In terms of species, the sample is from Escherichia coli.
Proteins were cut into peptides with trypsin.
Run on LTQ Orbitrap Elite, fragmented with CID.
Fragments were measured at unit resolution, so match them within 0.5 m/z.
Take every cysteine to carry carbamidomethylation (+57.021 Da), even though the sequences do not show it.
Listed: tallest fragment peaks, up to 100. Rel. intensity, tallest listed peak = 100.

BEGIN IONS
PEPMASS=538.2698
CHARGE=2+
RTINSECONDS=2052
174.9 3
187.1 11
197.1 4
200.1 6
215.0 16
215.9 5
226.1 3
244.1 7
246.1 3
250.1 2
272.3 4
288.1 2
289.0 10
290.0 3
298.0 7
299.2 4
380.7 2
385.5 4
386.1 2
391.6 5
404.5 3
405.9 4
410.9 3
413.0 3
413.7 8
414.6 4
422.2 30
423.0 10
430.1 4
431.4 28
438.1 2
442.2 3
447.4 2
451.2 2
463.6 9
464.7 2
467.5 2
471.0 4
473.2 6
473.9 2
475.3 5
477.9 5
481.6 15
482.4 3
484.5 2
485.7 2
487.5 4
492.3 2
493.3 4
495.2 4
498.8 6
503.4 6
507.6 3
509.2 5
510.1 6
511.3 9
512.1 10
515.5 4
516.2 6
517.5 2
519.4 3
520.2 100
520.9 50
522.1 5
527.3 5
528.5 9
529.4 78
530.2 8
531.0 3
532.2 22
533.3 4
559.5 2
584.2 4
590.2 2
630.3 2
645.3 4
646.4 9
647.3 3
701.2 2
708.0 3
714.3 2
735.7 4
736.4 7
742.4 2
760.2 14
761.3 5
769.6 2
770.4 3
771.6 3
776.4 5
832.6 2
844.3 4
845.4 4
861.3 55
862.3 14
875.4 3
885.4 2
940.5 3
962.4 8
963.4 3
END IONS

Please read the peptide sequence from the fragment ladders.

The precursor sits at m/z 538.2698 with charge 2+, so the neutral mass is 1074.525 Da.

y series, C-terminal end first, starting from the mass of water plus a proton (19.018):
y1 174.9: +155.9 = R
y2 289.0: +114.1 = N
y3 475.3: +186.3 = W
y4 532.2: +56.9 = G
y5 646.4: +114.2 = N
y6 760.2: +113.8 = N
y7 861.3: +101.1 = T
What is left from the last y ion to MH+: 214.2 = perhaps D + V, or L/I + T (order unknown)

b series (read from the N-terminus; start 1.007, a proton):
b2 215.0: +214.0 = perhaps D + V, or L/I + T (order unknown)
b4 430.1: +215.1 = perhaps K/Q + S, or N + T (order unknown)

That gives <214.0>TNNGWNR; these steps do not settle the rest.

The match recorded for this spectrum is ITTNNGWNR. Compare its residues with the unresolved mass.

IT weighs 214.132, for the gap of 214.0.
Peptide mass: 1074.521 Da (calculated).

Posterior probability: 99%
Marked peaks: 174.9 -> y1, 187.1 -> a2, 197.1 -> b2-18, 215.0 -> b2, 288.1 -> a3, 289.0 -> y2, 298.0 -> b3-18, 413.0 -> b4-17, 422.2 -> y7-18^2, 430.1 -> b4, 431.4 -> y7^2, 475.3 -> y3, 481.6 -> y8^2, 529.4 -> prec-18^2, 532.2 -> y4, 533.3 -> y4 13C, 584.2 -> b6-17, 646.4 -> y5, 647.3 -> y5 13C, 760.2 -> y6, 761.3 -> y6 13C, 861.3 -> y7, 862.3 -> y7 13C